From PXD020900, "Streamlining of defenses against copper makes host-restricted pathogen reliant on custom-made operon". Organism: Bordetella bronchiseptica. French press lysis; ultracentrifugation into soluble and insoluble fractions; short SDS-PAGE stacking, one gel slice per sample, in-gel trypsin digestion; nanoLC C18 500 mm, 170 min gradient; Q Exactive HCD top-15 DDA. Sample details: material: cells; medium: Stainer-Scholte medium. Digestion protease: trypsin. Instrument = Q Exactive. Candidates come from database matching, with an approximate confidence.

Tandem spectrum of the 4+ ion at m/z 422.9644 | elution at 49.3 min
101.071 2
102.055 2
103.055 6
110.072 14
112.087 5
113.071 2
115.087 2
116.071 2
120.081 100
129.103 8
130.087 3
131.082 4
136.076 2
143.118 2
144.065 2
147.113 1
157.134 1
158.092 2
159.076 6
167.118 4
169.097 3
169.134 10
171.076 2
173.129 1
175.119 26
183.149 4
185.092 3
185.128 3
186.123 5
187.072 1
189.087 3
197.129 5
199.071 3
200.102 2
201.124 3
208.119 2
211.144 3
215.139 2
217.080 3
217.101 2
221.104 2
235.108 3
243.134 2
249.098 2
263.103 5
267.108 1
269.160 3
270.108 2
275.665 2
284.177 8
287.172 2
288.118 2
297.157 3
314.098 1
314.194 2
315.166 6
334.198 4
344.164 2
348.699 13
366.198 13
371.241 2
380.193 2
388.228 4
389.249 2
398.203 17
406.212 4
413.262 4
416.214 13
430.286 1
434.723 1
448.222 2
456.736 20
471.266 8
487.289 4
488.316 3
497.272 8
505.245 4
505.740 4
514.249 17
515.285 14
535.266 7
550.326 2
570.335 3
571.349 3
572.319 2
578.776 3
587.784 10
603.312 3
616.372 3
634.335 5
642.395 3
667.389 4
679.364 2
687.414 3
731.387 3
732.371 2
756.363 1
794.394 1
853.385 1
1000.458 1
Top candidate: KGETVFDTDEHVRR
Confidence in the match: 0.99
Alternatives: none close
Modified residues: none
Theoretical neutral mass: 1687.8278 Da
Mass error: +0.4 ppm
Share of listed intensity explained: 67%
Bonds covered: 11 of 13
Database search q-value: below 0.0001
Source protein: Acetyl-CoA C-acyltransferase (L490_3211, A0ABR4R9I9)
Protein positions: 208-221
Precursor neutral mass: 1687.828 Da
Order not fixed by the main ion series: K1-G2, V12-R13
Fragment ions:
175.119 y1
430.286 y3
284.177 y4^2+
348.699 y5^2+
406.212 y6^2+
456.736 y7^2+
514.249 y8^2+
587.784 y9^2+
186.123 b2
315.166 b3
416.214 b4
515.285 b5
158.092 y1-NH3
314.194 y2-NH3
413.262 y3-NH3
550.326 y4-NH3
275.665 y4-NH3^2+
679.364 y5-NH3
794.394 y6-NH3
448.222 y7-NH3^2+
505.245 y8-H2O^2+
505.740 y8-NH3^2+
578.776 y9-H2O^2+
169.097 b2-NH3
297.157 b3-H2O
398.203 b4-H2O
497.272 b5-H2O
287.172 a3
487.289 a5
159.076 GE-CO internal
173.129 TV-CO internal
187.072 GE internal
189.087 DT-CO internal
199.071 DT-H2O internal
201.124 TV internal
217.080 DT internal
235.108 FD-CO internal
249.098 EH-H2O internal
263.103 FD internal
267.108 EH internal
270.108 GET-H2O internal
288.118 GET internal
102.055 imm(E)
110.072 imm(H)
112.087 imm(R-NH3)
120.081 imm(F)